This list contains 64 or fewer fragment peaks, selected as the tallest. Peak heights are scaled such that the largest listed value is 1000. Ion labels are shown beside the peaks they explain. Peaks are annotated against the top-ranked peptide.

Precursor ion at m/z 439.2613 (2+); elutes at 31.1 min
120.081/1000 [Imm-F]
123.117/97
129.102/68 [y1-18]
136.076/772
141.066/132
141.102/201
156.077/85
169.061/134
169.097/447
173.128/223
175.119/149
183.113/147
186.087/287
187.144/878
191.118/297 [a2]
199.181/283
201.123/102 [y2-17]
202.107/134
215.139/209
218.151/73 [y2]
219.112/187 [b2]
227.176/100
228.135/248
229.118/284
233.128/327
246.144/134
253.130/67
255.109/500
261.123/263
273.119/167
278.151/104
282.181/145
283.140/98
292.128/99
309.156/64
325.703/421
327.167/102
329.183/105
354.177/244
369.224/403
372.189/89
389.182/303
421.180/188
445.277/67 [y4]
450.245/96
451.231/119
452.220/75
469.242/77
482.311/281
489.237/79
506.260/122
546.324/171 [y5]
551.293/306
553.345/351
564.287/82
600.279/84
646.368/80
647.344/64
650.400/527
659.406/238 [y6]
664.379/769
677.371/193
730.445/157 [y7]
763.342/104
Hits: {"FALTNIAK": "near certain, 99%"}
Modifications: none; Precursor mass error: +1.3 ppm; Cleavages seen: 5 of 7; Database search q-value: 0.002; Protein match: Altronate hydrolase (uxaA, Q8XAI8); Residues: 44-51; Neutral mass: 876.508 Da

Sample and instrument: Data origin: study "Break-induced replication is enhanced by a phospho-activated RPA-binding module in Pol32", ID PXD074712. Organisms in this study: Escherichia coli and Saccharomyces cerevisiae. Conditions of this sample: material: recombinant Trx-Pol32 RBM (aa 248-264) fusion protein expressed in E. coli; treatment: in vitro kinase reaction with TAP-tagged Cdc5. Protease for the digest: trypsin. Data were collected with HCD fragmentation on Orbitrap Exploris 480.